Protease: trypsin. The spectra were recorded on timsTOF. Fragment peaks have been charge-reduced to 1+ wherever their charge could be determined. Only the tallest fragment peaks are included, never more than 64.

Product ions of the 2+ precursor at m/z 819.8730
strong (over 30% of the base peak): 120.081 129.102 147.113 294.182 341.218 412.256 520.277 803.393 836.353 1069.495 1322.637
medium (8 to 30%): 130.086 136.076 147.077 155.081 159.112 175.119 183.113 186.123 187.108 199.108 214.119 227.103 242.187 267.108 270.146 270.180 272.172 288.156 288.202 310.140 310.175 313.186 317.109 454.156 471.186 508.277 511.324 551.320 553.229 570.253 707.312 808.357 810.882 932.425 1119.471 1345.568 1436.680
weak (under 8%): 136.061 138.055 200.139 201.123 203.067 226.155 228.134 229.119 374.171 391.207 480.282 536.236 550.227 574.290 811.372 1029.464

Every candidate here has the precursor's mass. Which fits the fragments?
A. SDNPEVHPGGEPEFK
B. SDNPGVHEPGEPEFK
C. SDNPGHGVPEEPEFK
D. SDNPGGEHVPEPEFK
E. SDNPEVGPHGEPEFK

Option B: SDNPGVHEPGEPEFK. The matched b and y ions number 9 for A, 15 for B, 10 for C, 10 for D and 9 for E.

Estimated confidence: 99%
Annotated peaks: 803.393 y7+ | 1322.637 y12+ | 520.277 y4+ | 294.182 y2+ | 129.102 y1-H2O+ | 1069.495 y9+ | 836.353 b8+ | 147.113 y1+ | 120.081 immonium F | 1119.471 b11+ | 227.103 internal-EP | 1436.680 y13+ | 707.312 b7+ | 130.086 y1-NH3+ | 267.108 internal-HE | 317.109 b3+ | 570.253 b6+ | 199.108 internal-EP-CO | 155.081 internal-PG | 471.186 b5+ | 553.229 b6-NH3+ | 1345.568 b13+ | 808.357 a8+ | 454.156 b5-NH3+ | 374.171 internal-PEF | 391.207 internal-PGVH | 203.067 b2+